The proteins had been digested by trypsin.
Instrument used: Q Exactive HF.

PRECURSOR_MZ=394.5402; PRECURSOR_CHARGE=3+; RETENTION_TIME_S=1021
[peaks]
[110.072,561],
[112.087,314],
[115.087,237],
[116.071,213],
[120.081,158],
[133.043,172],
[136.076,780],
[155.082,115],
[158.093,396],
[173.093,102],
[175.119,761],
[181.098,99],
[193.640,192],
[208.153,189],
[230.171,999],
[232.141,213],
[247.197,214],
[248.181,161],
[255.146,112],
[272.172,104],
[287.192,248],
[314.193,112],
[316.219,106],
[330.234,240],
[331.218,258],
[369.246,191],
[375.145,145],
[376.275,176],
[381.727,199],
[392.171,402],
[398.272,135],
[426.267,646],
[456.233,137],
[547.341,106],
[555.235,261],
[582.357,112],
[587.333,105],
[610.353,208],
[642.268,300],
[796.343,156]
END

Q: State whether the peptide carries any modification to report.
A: Yes, report a TMT 6/10/11-plex tag on the N-terminus and carbamidomethylation on C6.

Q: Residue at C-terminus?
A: Arginine, R.

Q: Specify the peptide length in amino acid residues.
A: Residue count: 8.

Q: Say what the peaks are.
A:
mz,ion
175.12,y1
232.14,y2
392.17,y3
555.24,y4
642.27,y5
796.34,y7
193.64,b1 2+
314.19,b4 2+
158.09,y1-NH3
375.15,y3-NH3
426.27,b2-NH3
610.35,b4-NH3
155.08,int(GP)
112.09,immonium R-NH3
133.04,immonium C(cam)
136.08,immonium Y
230.17,cleaved tag

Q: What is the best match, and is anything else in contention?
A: [TMT6plex]-RGPSYC[Carbamidomethyl]GR
Probability correct: 99%

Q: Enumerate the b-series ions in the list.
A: b1 and b4.

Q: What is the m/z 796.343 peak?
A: Peak at m/z 796.343, assigned y7: the last 7 residues (GPSYCGR), charge 1+.

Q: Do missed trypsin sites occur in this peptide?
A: Yes, 1: after R1.

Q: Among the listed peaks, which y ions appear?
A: y1, y2, y3, y4, y5 and y7.